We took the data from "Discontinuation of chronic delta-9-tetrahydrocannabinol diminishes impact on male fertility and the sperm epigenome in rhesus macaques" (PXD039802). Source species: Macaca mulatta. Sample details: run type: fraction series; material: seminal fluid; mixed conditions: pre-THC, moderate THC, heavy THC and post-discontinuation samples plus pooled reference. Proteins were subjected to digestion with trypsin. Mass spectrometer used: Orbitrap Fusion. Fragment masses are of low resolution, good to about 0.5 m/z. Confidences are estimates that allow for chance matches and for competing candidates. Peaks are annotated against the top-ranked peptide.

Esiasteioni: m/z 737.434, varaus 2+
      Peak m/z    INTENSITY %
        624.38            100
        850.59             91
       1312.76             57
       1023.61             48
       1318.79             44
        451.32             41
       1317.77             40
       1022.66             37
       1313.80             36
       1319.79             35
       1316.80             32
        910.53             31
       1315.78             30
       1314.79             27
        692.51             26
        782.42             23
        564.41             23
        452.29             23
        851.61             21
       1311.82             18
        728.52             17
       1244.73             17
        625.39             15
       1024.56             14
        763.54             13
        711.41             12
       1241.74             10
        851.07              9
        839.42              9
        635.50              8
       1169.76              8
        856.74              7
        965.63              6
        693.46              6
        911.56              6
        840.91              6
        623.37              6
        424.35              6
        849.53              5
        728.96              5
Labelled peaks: 451.32: y1+ +K(+304.21) | 564.41: y2+ +L | 635.50: y3+ +A | 692.51: y4+ +G | 763.54: y5+ +A | 850.59: y6+ +S | 965.63: y7+ +D | 1022.66: y8+ +G | 452.29: b1+ +(+304.21)-F | 624.38: b3+ +GD | 711.41: b4+ +S | 782.42: b5+ +A | 839.42: b6+ +G | 910.53: b7+ +A | 1023.61: b8+ +L | 424.35: a1+ | 728.52: precursor-H2O++ | 625.39: b3+ M+1 | 911.56: b7+ M+1 | 1024.56: b8+ M+1
Call: (+304.21)-FGDSAGALK(+304.21) (99%)
Modified residues: a TMTpro tag on the N-terminus and a TMTpro tag on K9
Chemical formula: C54[13C]14H110N12[15N]4O19
Share of listed intensity explained: 57%
Bond coverage: 8 of 8
Neutral mass: 1472.853 Da
Peptide ends: one end was not made by the enzyme